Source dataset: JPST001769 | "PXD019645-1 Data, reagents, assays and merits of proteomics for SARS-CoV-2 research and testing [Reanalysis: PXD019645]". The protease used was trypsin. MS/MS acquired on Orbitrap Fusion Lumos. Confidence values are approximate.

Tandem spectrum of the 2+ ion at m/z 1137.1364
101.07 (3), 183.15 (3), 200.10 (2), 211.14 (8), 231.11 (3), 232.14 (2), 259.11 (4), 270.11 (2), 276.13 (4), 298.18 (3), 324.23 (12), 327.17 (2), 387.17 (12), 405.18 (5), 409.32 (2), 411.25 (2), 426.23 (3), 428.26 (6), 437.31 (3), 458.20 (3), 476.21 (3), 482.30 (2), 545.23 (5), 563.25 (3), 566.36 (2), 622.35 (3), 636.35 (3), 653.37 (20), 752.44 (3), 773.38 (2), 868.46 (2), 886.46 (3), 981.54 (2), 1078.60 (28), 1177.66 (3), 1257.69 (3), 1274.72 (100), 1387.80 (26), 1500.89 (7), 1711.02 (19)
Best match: EFQASPLLLPVPTQVPQPVGR
Probability correct: 99%
Other possibilities: none close
Modified residues: none
Calculated monoisotopic mass: 2272.2580 Da
Cleavages seen: 13 of 20
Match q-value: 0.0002
Measured neutral mass: 2272.258 Da
Fragment assignments: y2 (232.14); y4 (428.26); y6 (653.37); y7 (752.44); y9 (981.54); y10 (1078.60); y11 (1177.66); y12 (1274.72); y13 (1387.80); y14 (1500.89); y16 (1711.02); b3 (405.18); b4 (476.21); b5 (563.25); b7 (773.38); b8 (886.46); y6-NH3 (636.35); y12-NH3 (1257.69); b2-H2O (259.11); b3-H2O (387.17); b4-H2O (458.20); b5-H2O (545.23); b8-H2O (868.46); int(PL-CO) (183.15); int(QA) (200.10); int(PL) (211.14); int(FQ) (276.13); int(SPL) (298.18); int(PLL) (324.23); int(PTQ) (327.17); int(VPTQ) (426.23); int(PLLL) (437.31); int(PVPTQV) (622.35); immonium Q (101.07)